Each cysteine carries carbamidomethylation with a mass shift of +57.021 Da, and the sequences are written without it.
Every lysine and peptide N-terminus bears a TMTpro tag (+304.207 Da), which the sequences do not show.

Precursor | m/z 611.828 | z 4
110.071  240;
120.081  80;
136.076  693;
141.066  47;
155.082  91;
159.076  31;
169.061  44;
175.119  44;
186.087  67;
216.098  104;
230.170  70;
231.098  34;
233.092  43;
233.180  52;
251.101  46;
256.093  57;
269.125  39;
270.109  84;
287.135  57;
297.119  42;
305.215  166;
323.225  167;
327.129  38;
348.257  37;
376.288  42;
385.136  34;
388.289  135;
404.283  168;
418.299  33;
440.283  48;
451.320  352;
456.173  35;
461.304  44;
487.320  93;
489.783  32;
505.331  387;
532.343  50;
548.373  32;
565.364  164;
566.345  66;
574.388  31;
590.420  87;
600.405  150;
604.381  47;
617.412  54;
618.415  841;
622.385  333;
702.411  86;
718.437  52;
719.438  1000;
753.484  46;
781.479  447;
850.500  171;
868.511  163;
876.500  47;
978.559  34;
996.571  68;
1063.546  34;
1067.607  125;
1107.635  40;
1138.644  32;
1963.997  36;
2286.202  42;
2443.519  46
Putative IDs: {"VTIYSQAADGTEGQPGNK": 0.99}
Modifications: only the fixed ones; Calculated monoisotopic mass: 2443.2840 Da; Bonds covered: 12 of 17; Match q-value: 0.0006; Measured neutral mass: 2443.283 Da
Fragment ions:
110.071  240 "?";
120.081  80 "?";
136.076  693 "Y immonium";
141.066  47 "GT-H2O internal";
155.082  91 "PG internal";
159.076  31 "GT internal";
169.061  44 "?";
175.119  44 "?";
186.087  67 "GQ internal";
216.098  104 "SQ internal";
230.170  70 "?";
231.098  34 "TE internal";
233.092  43 "YS-H2O internal";
233.180  52 "?";
251.101  46 "YS internal";
256.093  57 "?";
269.125  39 "PGN internal";
270.109  84 "?";
287.135  57 "SQA internal";
297.119  42 "?";
305.215  166 "whole tag";
323.225  167 "?";
327.129  38 "?";
348.257  37 "?";
376.288  42 "a1";
385.136  34 "?";
388.289  135 "?";
404.283  168 "b1";
418.299  33 "?";
440.283  48 "?";
451.320  352 "y1";
456.173  35 "?";
461.304  44 "?";
487.320  93 "b2-H2O";
489.783  32 "?";
505.331  387 "b2";
532.343  50 "?";
548.373  32 "?";
565.364  164 "y2";
566.345  66 "?";
574.388  31 "?";
590.420  87 "a3";
600.405  150 "b3-H2O";
604.381  47 "?";
617.412  54 "?";
618.415  841 "b3";
622.385  333 "y3";
702.411  86 "y4-NH3";
718.437  52 "?";
719.438  1000 "y4";
753.484  46 "a4";
781.479  447 "b4";
850.500  171 "b5-H2O";
868.511  163 "b5";
876.500  47 "?";
978.559  34 "b6-H2O";
996.571  68 "b6";
1063.546  34 "?";
1067.607  125 "b7";
1107.635  40 "?";
1138.644  32 "b8";
1963.997  36 "?";
2286.202  42 "?";
2443.519  46 "?"

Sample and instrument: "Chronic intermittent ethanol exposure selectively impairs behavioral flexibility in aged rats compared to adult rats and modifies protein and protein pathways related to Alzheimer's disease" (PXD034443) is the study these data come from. Derived from Rattus norvegicus. Recorded for this sample: material: hippocampus; time: aged (70 weeks old at start); tmt mix: ethanol gavage and water gavage rats; fraction: 2. Proteins were digested with trypsin. Instrument | Q Exactive HF.